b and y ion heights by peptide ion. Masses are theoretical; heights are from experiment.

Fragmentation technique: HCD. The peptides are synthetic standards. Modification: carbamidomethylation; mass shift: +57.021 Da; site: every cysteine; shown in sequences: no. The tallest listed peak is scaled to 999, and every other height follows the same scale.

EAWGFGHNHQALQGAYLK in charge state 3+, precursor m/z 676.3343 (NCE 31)
mz:820.918 intensity:999 ion:y(15)^2
mz:718.873 intensity:440 ion:y(13)^2
mz:863.499 intensity:420 ion:y(8)
mz:147.113 intensity:400 ion:y(1)
mz:913.958 intensity:370 ion:y(16)^2
mz:551.319 intensity:350 ion:y(5)
mz:260.197 intensity:280 ion:y(2)
mz:679.377 intensity:280 ion:y(6)
mz:423.260 intensity:240 ion:y(3)
mz:201.087 intensity:190 ion:b(2)
mz:518.723 intensity:130 ion:b(9)^2
mz:991.557 intensity:130 ion:y(9)
mz:690.363 intensity:120 ion:y(12)^2
mz:1128.616 intensity:120 ion:y(10)
mz:767.353 intensity:110 ion:b(14)^2
mz:785.337 intensity:110 ion:b(7)
mz:444.188 intensity:100 ion:b(4)
mz:618.271 intensity:90 ion:b(11)^2
mz:494.297 intensity:70 ion:y(4)
mz:582.752 intensity:70 ion:b(10)^2
mz:621.833 intensity:70 ion:y(11)^2
mz:1242.659 intensity:70 ion:y(11)
mz:387.166 intensity:60 ion:b(3)
mz:802.871 intensity:60 ion:b(15)^2
mz:564.812 intensity:50 ion:y(10)^2
mz:674.813 intensity:50 ion:b(12)^2
mz:738.842 intensity:50 ion:b(13)^2
mz:949.476 intensity:40 ion:y(17)^2
mz:1036.438 intensity:30 ion:b(9)

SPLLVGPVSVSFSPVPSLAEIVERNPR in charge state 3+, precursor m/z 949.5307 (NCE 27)
mz:1169.132 intensity:999 ion:y(22)^2
mz:949.510 intensity:539 ion:y(17)^2
mz:1140.621 intensity:447 ion:y(21)^2
mz:1218.666 intensity:315 ion:y(23)^2
mz:411.260 intensity:276 ion:b(4)
mz:510.329 intensity:210 ion:b(5)
mz:298.176 intensity:184 ion:b(3)
mz:1042.560 intensity:145 ion:y(19)^2
mz:567.350 intensity:118 ion:b(6)
mz:999.044 intensity:92 ion:y(18)^2
mz:788.944 intensity:53 ion:y(14)^2
mz:832.460 intensity:53 ion:y(15)^2
mz:905.994 intensity:53 ion:y(16)^2
mz:1275.208 intensity:53 ion:y(24)^2
mz:185.092 intensity:26 ion:b(2)
mz:763.471 intensity:26 ion:b(8)
mz:1092.095 intensity:26 ion:y(20)^2
mz:1331.750 intensity:13 ion:y(25)^2

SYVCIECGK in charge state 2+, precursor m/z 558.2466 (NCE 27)
mz:766.322 intensity:999 ion:y(6)
mz:865.391 intensity:809 ion:y(7)
mz:251.103 intensity:729 ion:b(2)
mz:433.199 intensity:350 ion:y(7)^2
mz:606.292 intensity:330 ion:y(5)
mz:493.208 intensity:200 ion:y(4)
mz:364.165 intensity:140 ion:y(3)
mz:350.171 intensity:130 ion:b(3)
mz:383.665 intensity:80 ion:y(6)^2
mz:204.134 intensity:40 ion:y(2)
mz:514.731 intensity:40 ion:y(8)^2
mz:510.202 intensity:30 ion:b(4)
mz:147.113 intensity:20 ion:y(1)

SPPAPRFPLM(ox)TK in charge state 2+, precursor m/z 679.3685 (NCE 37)
mz:185.092 intensity:999 ion:b(2)
mz:1173.645 intensity:749 ion:y(10)
mz:248.160 intensity:450 ion:y(2)
mz:147.113 intensity:350 ion:y(1)
mz:282.145 intensity:350 ion:b(3)
mz:635.852 intensity:300 ion:y(11)^2
mz:963.541 intensity:275 ion:b(9)
mz:1005.555 intensity:275 ion:y(8)
mz:587.326 intensity:200 ion:y(10)^2
mz:353.182 intensity:175 ion:b(4)
mz:1076.592 intensity:150 ion:y(9)
mz:395.196 intensity:125 ion:y(3)
mz:606.336 intensity:125 ion:b(6)
mz:753.404 intensity:100 ion:b(7)
mz:503.281 intensity:75 ion:y(8)^2
mz:605.333 intensity:75 ion:y(5)
mz:425.732 intensity:50 ion:b(8)^2
mz:752.401 intensity:50 ion:y(6)
mz:508.280 intensity:25 ion:y(4)

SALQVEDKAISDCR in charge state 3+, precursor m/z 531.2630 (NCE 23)
mz:717.356 intensity:999 ion:y(12)^2
mz:660.814 intensity:859 ion:y(11)^2
mz:596.785 intensity:829 ion:y(10)^2
mz:537.209 intensity:559 ion:y(4)
mz:547.251 intensity:280 ion:y(9)^2
mz:942.489 intensity:240 ion:b(9)
mz:159.076 intensity:220 ion:b(2)
mz:335.150 intensity:190 ion:y(2)
mz:272.160 intensity:150 ion:b(3)
mz:650.293 intensity:150 ion:y(5)
mz:471.748 intensity:130 ion:b(9)^2
mz:400.219 intensity:100 ion:b(4)
mz:436.230 intensity:80 ion:b(8)^2
mz:450.177 intensity:70 ion:y(3)
mz:482.729 intensity:70 ion:y(8)^2
mz:499.287 intensity:60 ion:b(5)
mz:528.290 intensity:60 ion:b(10)^2
mz:752.875 intensity:60 ion:y(13)^2
mz:269.108 intensity:50 ion:y(4)^2
mz:325.650 intensity:50 ion:y(5)^2
mz:721.330 intensity:50 ion:y(6)
mz:871.452 intensity:40 ion:b(8)
mz:425.216 intensity:30 ion:y(7)^2
mz:571.806 intensity:30 ion:b(11)^2
mz:628.330 intensity:20 ion:b(6)
mz:743.357 intensity:20 ion:b(7)
mz:1055.573 intensity:20 ion:b(10)

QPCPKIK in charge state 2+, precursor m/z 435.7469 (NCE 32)
mz:147.113 intensity:999 ion:y(1)
mz:485.345 intensity:919 ion:y(4)
mz:260.197 intensity:500 ion:y(2)
mz:645.375 intensity:370 ion:y(5)
mz:388.292 intensity:150 ion:y(3)
mz:724.381 intensity:150 ion:b(6)
mz:371.718 intensity:110 ion:y(6)^2
mz:323.191 intensity:60 ion:y(5)^2
mz:742.428 intensity:60 ion:y(6)
mz:226.119 intensity:50 ion:b(2)
mz:362.694 intensity:30 ion:b(6)^2

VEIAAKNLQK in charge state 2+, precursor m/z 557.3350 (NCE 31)
mz:229.118 intensity:999 ion:b(2)
mz:443.279 intensity:679 ion:y(8)^2
mz:772.468 intensity:659 ion:y(7)
mz:885.552 intensity:480 ion:y(8)
mz:147.113 intensity:350 ion:y(1)
mz:507.801 intensity:340 ion:y(9)^2
mz:701.430 intensity:340 ion:y(6)
mz:342.202 intensity:160 ion:b(3)
mz:630.393 intensity:140 ion:y(5)
mz:386.737 intensity:130 ion:y(7)^2
mz:502.298 intensity:120 ion:y(4)
mz:1014.594 intensity:100 ion:y(9)
mz:967.557 intensity:90 ion:b(9)
mz:839.499 intensity:70 ion:b(8)
mz:484.277 intensity:60 ion:b(5)
mz:275.171 intensity:50 ion:y(2)
mz:413.239 intensity:40 ion:b(4)